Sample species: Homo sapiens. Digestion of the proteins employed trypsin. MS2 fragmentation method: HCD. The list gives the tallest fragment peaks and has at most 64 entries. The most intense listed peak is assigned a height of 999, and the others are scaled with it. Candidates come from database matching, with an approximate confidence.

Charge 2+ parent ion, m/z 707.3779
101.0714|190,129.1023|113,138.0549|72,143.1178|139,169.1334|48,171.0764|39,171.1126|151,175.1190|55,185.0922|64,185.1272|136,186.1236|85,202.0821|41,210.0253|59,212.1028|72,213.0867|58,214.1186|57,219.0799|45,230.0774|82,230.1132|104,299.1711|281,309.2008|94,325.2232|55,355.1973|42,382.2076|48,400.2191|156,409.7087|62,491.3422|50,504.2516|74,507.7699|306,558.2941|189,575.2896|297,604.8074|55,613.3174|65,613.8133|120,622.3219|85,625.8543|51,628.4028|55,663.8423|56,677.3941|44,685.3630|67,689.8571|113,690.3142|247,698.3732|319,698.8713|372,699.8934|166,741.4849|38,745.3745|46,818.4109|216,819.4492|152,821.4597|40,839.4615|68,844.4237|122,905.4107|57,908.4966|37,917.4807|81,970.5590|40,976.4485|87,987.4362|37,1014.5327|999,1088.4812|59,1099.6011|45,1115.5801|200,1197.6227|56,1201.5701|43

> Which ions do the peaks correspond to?
175.1190 -> y1 +R | 504.2516 -> y6 | 575.2896 -> y7 +A | 690.3142 -> y8 +D | 818.4109 -> y9 +K | 409.7087 -> y9 2+ | 917.4807 -> y10 +V | 1014.5327 -> y11 +P | 507.7699 -> y11 2+ | 1115.5801 -> y12 +T | 558.2941 -> y12 2+ | 622.3219 -> y13 2+ +Q | 171.1126 -> b2 +GL | 299.1711 -> b3 +Q | 400.2191 -> b4 +T | 839.4615 -> b8 | 613.3174 -> y13-H2O 2+ | 613.8133 -> y13-NH3 2+ | 382.2076 -> b4-H2O | 143.1178 -> a2 | 698.3732 -> p-H2O 2+ | 212.1028 -> int. QT-H2O | 230.1132 -> int. QT | 325.2232 -> int. PVK | 101.0714 -> Q immonium | 698.8713 -> p-H2O 2+ iso1

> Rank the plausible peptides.
GLQTPVKDAGGGTGR
Assignment confidence: 99%